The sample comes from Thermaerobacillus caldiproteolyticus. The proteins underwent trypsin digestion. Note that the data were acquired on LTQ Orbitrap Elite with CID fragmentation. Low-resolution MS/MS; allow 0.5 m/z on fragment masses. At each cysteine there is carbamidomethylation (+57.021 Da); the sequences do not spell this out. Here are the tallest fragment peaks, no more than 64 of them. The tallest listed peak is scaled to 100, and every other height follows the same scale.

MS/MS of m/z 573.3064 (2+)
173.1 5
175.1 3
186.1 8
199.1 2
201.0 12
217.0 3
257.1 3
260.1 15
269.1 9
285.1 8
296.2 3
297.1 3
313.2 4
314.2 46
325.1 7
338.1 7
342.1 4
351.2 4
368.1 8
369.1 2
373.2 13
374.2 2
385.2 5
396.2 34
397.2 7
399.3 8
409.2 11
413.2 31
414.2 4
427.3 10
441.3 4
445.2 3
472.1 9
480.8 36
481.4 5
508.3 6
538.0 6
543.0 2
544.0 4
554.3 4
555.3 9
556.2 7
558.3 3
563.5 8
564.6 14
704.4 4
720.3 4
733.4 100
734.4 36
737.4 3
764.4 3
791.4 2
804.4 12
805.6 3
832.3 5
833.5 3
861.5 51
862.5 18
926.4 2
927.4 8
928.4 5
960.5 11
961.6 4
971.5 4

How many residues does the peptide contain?
11 residues.

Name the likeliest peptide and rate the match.
  ANVGAPQVAYR (confident, 99%)

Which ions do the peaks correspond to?
y1 175.1
b2 186.1
a3 257.1
b3 285.1
a4 314.2
b4-NH3 325.1
y2 338.1
b4 342.1
a5 385.2
b5-NH3 396.2
b5-NH3 M+1 397.2
y3 409.2
b5 413.2
b5 M+1 414.2
y9++ 480.8
y4 508.3
precursor-H2O++ 564.6
b8-NH3 720.3
y6 733.4
y6 M+1 734.4
b8 737.4
b9-NH3 791.4
y7 804.4
y7 M+1 805.6
y8 861.5
y8 M+1 862.5
y9 960.5
y9 M+1 961.6
b10 971.5

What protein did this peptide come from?
Elongation factor G (fusA, A0A7V9ZAA2), residues 472 to 482.

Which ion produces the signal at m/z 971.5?
The peak at m/z 971.5 comes from b10, that is, the first 10 residues (ANVGAPQVAY), charge 1+.